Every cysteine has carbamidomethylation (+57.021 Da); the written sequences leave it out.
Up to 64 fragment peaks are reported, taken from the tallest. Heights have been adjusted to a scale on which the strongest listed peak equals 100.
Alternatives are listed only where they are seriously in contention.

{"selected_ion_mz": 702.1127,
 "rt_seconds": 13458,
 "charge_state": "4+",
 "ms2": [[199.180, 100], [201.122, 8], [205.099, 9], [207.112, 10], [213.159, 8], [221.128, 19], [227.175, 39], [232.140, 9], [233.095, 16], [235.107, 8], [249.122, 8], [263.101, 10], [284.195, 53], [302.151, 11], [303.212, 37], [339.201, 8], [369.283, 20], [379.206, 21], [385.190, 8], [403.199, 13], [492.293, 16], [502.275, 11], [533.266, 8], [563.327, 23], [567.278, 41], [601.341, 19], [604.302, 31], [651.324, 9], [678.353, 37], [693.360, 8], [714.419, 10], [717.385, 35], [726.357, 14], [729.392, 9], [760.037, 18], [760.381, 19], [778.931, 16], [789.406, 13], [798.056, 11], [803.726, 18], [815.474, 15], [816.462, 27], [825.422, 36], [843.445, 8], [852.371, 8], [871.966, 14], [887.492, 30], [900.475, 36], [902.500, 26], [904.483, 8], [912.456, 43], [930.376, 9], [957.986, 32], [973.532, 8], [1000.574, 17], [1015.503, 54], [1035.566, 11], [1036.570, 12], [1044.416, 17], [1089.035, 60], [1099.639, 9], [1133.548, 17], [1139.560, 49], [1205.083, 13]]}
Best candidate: IIGIMTFDDGGEVDDKVIAVLADDKR - favoured, 70%; alternatively IIGIMTFDDGGEVDDKVIAVIADDKR - outside chance, 25%
The sequence fits with Ile and with Leu.
Observed mass: 2804.422 Da
Assigned peaks, taking the likeliest candidate:
199.180: a2+
205.099: int. MT-CO
213.159: int. VI
221.128: int. TF-CO
227.175: b2+
233.095: int. MT
235.107: int. FD-CO
249.122: int. TF
263.101: int. FD
284.195: b3+
302.151: int. GIM
303.212: y2+
403.199: int. GIMT
533.266: y4+
604.302: y5+
717.385: y6+
726.357: y20+++
729.392: y13++
760.037: y21+++
778.931: y14++
803.726: y22+++
816.462: y7+
843.445: y15++
871.966: y16++
887.492: y8+
900.475: y17++
957.986: y18++
1000.574: y9+
1015.503: y19++
1089.035: y20++
1099.639: y10+
1139.560: y21++
1205.083: y22++

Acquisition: Sample conditions: organism: Synechococcus; treatment: cyanophage infection. Digestion enzyme: trypsin. Instrument used: Q Exactive. Fragmentation used: HCD.